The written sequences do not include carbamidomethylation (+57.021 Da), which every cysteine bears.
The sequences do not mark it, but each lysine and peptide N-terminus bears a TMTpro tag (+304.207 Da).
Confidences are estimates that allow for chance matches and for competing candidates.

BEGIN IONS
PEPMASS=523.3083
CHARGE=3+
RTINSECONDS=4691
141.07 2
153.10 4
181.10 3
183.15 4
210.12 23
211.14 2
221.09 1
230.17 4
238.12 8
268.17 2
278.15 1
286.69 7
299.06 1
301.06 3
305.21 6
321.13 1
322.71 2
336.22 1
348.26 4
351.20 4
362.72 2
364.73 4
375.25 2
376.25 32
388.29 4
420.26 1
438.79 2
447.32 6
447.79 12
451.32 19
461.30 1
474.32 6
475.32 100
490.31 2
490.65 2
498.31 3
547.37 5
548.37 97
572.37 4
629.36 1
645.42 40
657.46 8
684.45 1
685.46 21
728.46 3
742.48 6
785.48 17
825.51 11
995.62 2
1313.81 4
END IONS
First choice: AVPIGT(+79.97)PPK (prob. 0.99)
Mods: phosphorylation on T6; Chemical formula: C57[13C]14H121N12[15N]4O20P; Backbone bonds with an ion: 8 of 8; Protein match: Protein PAT1 homolog 1 (Patl1, Q3TC46); Protein positions: 189-197; Order not shown by the fragments: none
Explained peaks: 451.32: y1; 548.37: y2; 645.42: y3; 376.25: b1; 475.32: b2; 572.37: b3; 685.46: b4; 742.48: b5; 728.46: y4-H3PO4; 364.73: y4-H3PO4²⁺; 785.48: y5-H3PO4; 995.62: y7-H3PO4; 498.31: y7-H3PO4²⁺; 825.51: b6-H3PO4; 348.26: a1; 447.32: a2; 657.46: a4; 490.65: precursor-H3PO4³⁺; 183.15: PI-CO internal; 211.14: PI internal; 268.17: PIG internal; 305.21: cleaved tag

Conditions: The sample originates from Mus musculus. The sample: material: chondrocytes; extract: phosphopeptide enriched (Fe-NTA); fraction: 04. The protease used was trypsin. Mass spectrometer: Orbitrap Fusion Lumos.